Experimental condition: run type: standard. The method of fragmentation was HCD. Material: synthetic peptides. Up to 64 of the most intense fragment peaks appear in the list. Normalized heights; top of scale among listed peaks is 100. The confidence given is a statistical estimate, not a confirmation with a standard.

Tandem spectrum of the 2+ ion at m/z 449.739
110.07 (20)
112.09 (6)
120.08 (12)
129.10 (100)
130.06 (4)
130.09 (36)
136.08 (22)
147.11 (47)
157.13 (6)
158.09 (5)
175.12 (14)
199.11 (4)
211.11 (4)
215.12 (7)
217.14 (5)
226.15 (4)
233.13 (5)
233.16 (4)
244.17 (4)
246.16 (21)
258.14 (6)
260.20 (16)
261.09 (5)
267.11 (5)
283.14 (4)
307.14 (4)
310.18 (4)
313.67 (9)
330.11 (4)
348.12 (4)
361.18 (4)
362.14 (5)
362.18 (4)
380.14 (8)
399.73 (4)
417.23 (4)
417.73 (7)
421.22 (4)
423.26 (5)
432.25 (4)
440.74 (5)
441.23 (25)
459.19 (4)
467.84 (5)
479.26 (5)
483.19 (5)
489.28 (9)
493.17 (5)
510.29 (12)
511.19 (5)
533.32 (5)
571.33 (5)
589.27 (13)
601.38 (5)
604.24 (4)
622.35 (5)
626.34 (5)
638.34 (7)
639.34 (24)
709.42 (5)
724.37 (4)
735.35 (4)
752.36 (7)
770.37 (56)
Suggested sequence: KMESYLK - very high
PTMs: none | Chemical formula: C40H67N9O12S | Monoisotopic mass: 897.4630 Da | Intensity explained: 59% | Cleavages seen: 6 of 6 | Measured neutral mass: 897.463 Da
Fragment ions:
y1-H2O 129.10
y6 770.37
y1 147.11
y1-NH3 130.09
p-NH3++ 441.23
y5 639.34
immonium Y 136.08
y2 260.20
y4 510.29
internal ESY 380.14
b6 752.36
internal MESY 511.19
p-H2O++ 440.74
y3 423.26
internal ESY-H2O 362.14
a6 724.37
b6-NH3 735.35
internal MES 348.12
internal MES-H2O 330.11
b4-NH3 459.19